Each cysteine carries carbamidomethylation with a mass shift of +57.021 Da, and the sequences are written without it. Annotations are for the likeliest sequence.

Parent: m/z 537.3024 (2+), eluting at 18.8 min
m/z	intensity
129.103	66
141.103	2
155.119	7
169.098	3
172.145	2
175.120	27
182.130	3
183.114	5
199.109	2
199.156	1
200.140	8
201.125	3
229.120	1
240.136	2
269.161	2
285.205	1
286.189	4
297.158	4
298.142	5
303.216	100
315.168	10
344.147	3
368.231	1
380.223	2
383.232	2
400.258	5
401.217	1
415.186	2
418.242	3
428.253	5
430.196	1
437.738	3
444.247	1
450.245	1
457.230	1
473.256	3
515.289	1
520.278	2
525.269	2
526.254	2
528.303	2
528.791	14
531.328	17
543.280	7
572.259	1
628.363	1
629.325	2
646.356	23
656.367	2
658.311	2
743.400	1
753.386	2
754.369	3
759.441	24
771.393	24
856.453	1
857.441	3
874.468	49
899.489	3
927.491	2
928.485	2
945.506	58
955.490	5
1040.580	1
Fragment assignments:
175.12,y1 +R
303.22,y2 +K
418.24,y3 +D
531.33,y4 +L
646.36,y5 +D
759.44,y6 +I
380.22,y6(2+)
874.47,y7 +D
437.74,y7(2+)
945.51,y8 +A
473.26,y8(2+)
200.14,b2 +KA
315.17,b3 +D
428.25,b4 +I
543.28,b5 +D
656.37,b6 +L
771.39,b7 +D
899.49,b8 +K
450.25,b8(2+)
285.21,y2-18
286.19,y2-17
401.22,y3-17
629.33,y5-17
856.45,y7-18
857.44,y7-17
927.49,y8-18
928.49,y8-17
182.13,b2-18
183.11,b2-17
297.16,b3-18
298.14,b3-17
525.27,b5-18
526.25,b5-17
753.39,b7-18
754.37,b7-17
172.15,a2
400.26,a4
515.29,a5
743.40,a7
528.30,prec-18(2+)
528.79,prec-17(2+)
201.13,internal DI-28
229.12,internal DI
344.15,internal DID
415.19,internal ADID
457.23,internal DIDL
Proposed sequence: KADIDLDKR
Certainty: 0.99
Backbone bonds with an ion: 8 of 8
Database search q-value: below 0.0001

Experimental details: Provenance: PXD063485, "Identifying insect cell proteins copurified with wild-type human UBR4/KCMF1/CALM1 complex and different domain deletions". The sample was obtained from Trichoplusia ni. The sample: strain: High Five cells; material: purified recombinant human UBR4/KCMF1/CALM1 complex with copurified insect proteins; extract: HisTrap affinity and size-exclusion purification. Proteins were proteolysed with trypsin. The spectra come from Orbitrap Exploris 480, and fragmentation was by HCD.